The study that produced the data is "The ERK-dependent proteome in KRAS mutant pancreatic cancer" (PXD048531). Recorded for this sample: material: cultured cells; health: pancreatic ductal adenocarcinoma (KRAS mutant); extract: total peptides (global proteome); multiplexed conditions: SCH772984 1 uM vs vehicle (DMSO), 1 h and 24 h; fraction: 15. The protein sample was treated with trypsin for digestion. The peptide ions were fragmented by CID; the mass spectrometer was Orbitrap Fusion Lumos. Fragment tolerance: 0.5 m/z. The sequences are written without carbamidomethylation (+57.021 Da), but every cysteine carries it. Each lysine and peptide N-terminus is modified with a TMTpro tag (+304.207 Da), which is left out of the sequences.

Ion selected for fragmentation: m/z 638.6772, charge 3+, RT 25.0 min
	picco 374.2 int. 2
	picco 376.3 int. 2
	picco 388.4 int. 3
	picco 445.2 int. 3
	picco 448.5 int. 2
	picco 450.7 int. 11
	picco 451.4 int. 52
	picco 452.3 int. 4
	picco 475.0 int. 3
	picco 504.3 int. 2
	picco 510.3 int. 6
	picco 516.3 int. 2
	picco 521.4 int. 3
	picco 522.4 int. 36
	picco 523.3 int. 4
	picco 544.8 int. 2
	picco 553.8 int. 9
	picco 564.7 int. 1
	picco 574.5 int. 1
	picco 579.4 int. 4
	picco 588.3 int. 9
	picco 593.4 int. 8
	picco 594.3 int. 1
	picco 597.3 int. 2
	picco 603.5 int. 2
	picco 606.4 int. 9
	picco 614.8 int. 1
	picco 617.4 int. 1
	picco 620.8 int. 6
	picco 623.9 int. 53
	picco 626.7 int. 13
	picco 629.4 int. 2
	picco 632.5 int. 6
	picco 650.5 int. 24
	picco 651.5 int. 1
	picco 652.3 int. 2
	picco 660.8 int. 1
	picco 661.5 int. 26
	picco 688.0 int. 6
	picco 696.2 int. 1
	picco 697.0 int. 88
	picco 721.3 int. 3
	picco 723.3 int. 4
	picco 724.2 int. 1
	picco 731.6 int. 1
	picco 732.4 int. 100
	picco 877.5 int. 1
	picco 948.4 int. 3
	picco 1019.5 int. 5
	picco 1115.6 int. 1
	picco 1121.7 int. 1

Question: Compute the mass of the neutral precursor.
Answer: 1913.010 Da, calculated as (m/z − 1.00728) × 3.

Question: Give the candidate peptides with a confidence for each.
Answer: ASGGQDGAASSAGAAK (near certain)

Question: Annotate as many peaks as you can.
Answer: 376.3 (b1); 445.2 (b2-H2O); 448.5 (y7++); 451.4 (y1); 452.3 (y1 isotope); 522.4 (y2); 523.3 (y2 isotope); 544.8 (b10-H2O++); 553.8 (b10++); 588.3 (b11-H2O++); 593.4 (y3); 594.3 (y3 isotope); 597.3 (b11++); 623.9 (b12-H2O++); 650.5 (y4); 651.5 (y4 isotope); 661.5 (b13++); 688.0 (b14-H2O++); 697.0 (b14++); 721.3 (y5); 732.4 (b15++); 948.4 (b8); 1019.5 (b9)

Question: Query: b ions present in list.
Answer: b1, b8, b9, b10, b11, b13, b14 and b15.

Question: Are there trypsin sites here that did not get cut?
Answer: Zero.

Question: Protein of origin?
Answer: Nucleolar pre-ribosomal-associated protein 1 (URB1, O60287), residues 8 to 23.